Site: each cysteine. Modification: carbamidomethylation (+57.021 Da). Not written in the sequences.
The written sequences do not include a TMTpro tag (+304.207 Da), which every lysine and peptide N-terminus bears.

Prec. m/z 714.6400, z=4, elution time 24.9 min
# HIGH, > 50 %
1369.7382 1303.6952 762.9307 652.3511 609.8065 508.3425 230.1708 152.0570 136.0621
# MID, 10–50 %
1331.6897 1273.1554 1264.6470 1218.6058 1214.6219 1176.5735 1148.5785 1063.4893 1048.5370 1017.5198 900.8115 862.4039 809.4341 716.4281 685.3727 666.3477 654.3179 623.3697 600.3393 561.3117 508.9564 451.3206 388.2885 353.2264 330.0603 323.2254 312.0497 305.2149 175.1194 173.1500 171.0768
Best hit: GERGEAGSP[Oxidation]GIP[Oxidation]GP[Oxidation]KGEDGK
Probability correct: 0.40
Measured neutral mass: 2854.531 Da
What each peak is:
whole tag	305.2149
y1+	451.3206
y2+	508.3425
y9+++	508.9564
b10++	609.8065
y3+	623.3697
b11++	666.3477
int(P[Oxidation]GP[Oxidation]K)	716.4281
y9++	762.9307
y5+	809.4341
b8+	1048.5370
b10+	1218.6058
a11+	1303.6952
b11+	1331.6897

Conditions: The sample under study is from Mus musculus. Sample details: run type: fraction series; material: leukemia cells from xenograft; health: CRLF2-rearranged Ph-like B-cell acute lymphoblastic leukemia; treatment: ruxolitinib in vivo; extract: TiO2 phosphopeptide enrichment; mixed channels: ruxolitinib 0, 3, 7, 28, 56 days in two xenograft models; fraction: 3. Digestion: trypsin. Spectra were acquired by HCD fragmentation; the instrument was Q Exactive HF.